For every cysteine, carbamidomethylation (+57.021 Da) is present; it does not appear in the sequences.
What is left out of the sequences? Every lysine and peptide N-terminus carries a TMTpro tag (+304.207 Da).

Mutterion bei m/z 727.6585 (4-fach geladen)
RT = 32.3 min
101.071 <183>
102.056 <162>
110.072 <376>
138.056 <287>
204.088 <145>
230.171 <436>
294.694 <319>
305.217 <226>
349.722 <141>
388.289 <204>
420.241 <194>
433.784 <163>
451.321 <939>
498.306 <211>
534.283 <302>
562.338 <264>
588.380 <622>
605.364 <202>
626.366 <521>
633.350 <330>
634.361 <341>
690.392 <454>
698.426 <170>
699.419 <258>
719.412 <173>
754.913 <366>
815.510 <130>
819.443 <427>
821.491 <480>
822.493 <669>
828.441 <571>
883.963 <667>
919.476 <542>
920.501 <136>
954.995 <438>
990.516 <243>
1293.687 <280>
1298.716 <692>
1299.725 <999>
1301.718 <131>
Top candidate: KEEQQQEEEAAALVQHK, 99%
Mods: only the fixed ones; Monoisotopic mass: 2906.5919 Da; Precursor mass error: +4.5 ppm; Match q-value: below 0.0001; Protein: WD repeat-containing protein 91 (Wdr91, Q7TMQ7); Protein positions: 211-227; Species: Mus musculus; Residues whose order the peaks leave open: K1-E2, V14-Q15
Fragment ions: 451.321 (y1), 883.963 (b9^2), 588.380 (y2), 919.476 (b10^2), 626.366 (b5^2), 690.392 (b6^2), 954.995 (b11^2), 819.443 (b8^2), 110.072 (imm. H), 754.913 (b7^2), 294.694 (y2^2), 562.338 (b4^2), 699.419 (y3-17), 990.516 (b12^2), 305.217 (cleaved tag), 498.306 (b3^2), 101.071 (imm. Q), 698.426 (y3-18), 433.784 (b2^2), 102.056 (imm. E), 815.510 (y4)

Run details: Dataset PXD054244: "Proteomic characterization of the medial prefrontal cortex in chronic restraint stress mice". Sample: Mus musculus. Sample conditions: material: medial prefrontal cortex. Enzyme used for proteolysis: trypsin. The instrument was Orbitrap Fusion Lumos.